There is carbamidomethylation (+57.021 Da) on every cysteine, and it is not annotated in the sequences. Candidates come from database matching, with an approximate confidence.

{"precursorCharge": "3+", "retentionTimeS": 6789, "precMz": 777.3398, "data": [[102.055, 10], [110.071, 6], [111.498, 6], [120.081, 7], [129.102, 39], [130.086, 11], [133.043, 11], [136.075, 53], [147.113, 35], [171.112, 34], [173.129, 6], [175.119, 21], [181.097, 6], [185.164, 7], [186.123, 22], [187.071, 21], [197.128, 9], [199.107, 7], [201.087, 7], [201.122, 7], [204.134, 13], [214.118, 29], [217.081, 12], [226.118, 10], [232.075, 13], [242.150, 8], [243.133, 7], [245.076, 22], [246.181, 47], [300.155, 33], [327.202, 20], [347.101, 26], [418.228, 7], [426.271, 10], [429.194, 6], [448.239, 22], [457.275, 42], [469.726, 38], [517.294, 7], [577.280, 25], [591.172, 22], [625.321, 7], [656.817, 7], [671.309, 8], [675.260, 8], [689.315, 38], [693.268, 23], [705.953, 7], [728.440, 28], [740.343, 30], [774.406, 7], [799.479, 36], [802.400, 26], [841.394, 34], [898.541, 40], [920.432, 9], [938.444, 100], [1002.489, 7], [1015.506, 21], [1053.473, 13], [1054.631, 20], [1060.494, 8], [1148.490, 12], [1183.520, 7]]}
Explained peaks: 147.113 y1, 246.181 y2, 448.239 y4, 577.280 y5, 740.343 y6, 841.394 y7, 938.444 y8, 469.726 y8++, 1053.473 y9, 171.112 b2, 300.155 b3, 689.315 b6, 802.400 b7, 1148.490 b10, 129.102 y1-H2O, 130.086 y1-NH3, 920.432 y8-H2O, 625.321 b6-CH4SO, 671.309 b6-H2O, 774.406 a7, 181.097 internal PT-H2O, 187.071 internal GE, 199.107 internal PT, 217.081 internal ES, 232.075 internal CA, 243.133 internal EL, 245.076 internal DE, 347.101 internal CAD, 429.194 internal GELE, 693.268 internal PTYESD, 102.055 imm(E), 133.043 imm(C(cam)), 136.075 imm(Y)
Likeliest peptide: LGELEM[+15.9949]ICADEDPTYESDVK (confidence 0.99)
Calculated mass: 2328.9978 Da; Error: -0.1 ppm; Share of listed intensity explained: 63%; Bond coverage: 13 of 19; Residues whose order the peaks leave open: L1-G2, L4-M6, C8-D10, S17-D18

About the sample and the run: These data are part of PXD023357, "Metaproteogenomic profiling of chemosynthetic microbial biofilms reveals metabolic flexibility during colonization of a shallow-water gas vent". Metaproteogenomic study of filamentous chemosynthetic microbial biofilms at a shallow-water CO2/H2S gas vent, comparing a young biofilm (grown 4 days on glass slides) with an established filament community on rocks. One sample of each stage was analysed by label-free metaproteomics, with metagenomes used for protein identification. Sample details: organism: microbial mat metagenome (Epsilon- and Gammaproteobacteria); material: filamentous microbial biofilm; setting: shallow-water marine gas vent, about 3 m depth; extract: total protein, Laemmli buffer and urea, in-gel trypsin digest; method: label-free nanoLC-MS/MS, C18, Q Exactive HF, data-dependent acquisition. Digestion: trypsin.